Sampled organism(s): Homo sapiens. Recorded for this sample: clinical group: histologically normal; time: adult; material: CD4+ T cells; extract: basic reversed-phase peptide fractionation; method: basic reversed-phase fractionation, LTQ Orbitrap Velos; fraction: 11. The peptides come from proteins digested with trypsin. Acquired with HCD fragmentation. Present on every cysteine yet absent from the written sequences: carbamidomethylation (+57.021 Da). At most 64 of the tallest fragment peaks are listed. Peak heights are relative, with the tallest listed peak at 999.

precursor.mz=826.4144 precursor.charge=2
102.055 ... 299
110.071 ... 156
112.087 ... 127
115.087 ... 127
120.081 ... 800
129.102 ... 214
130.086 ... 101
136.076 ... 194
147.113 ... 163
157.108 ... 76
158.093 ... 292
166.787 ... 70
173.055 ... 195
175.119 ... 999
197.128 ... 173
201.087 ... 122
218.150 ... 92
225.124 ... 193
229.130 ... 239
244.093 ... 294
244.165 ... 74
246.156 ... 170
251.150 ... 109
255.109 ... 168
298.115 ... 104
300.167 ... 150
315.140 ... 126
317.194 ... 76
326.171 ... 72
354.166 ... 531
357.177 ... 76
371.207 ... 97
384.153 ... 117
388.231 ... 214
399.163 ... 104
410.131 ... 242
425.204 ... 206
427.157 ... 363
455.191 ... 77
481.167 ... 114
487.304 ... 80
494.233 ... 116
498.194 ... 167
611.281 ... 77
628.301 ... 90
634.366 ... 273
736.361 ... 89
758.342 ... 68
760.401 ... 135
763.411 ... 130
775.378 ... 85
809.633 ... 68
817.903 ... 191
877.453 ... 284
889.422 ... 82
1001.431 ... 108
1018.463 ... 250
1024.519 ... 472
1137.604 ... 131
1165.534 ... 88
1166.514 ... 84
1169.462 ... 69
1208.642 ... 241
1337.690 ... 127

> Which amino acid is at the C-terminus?
Arginine, written R.

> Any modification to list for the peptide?
Yes, record carbamylation on the N-terminus.

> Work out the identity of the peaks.
175.12: y1 +R | 246.16: y2 +A | 317.19: y3 +A | 388.23: y4 +A | 487.30: y5 +V | 634.37: y6 +F | 763.41: y7 +E | 877.45: y8 +N | 1024.52: y9 +F | 1137.60: y10 +L | 1208.64: y11 +A | 1337.69: y12 +E | 315.14: b2 +[Carbamyl]-DR | 628.30: b5 +EAL | 775.38: b6 +F | 889.42: b7 +N | 1018.46: b8 +E | 1165.53: b9 +F | 157.11: y1-H2O | 158.09: y1-NH3 | 229.13: y2-NH3 | 300.17: y3-NH3 | 371.21: y4-NH3 | 298.12: b2-NH3 | 427.16: b3-NH3 | 498.19: b4-NH3 | 611.28: b5-NH3 | 758.34: b6-NH3 | 1001.43: b8-NH3 | 817.90: precursor-NH3(2+) | 201.09: internal-EA | 244.09: internal-NE | 102.06: immonium E | 112.09: immonium R-NH3 | 120.08: immonium F

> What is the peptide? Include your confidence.
[Carbamyl]-DREALFNEFVAAAR
Conf.: 0.99
Close rivals: none close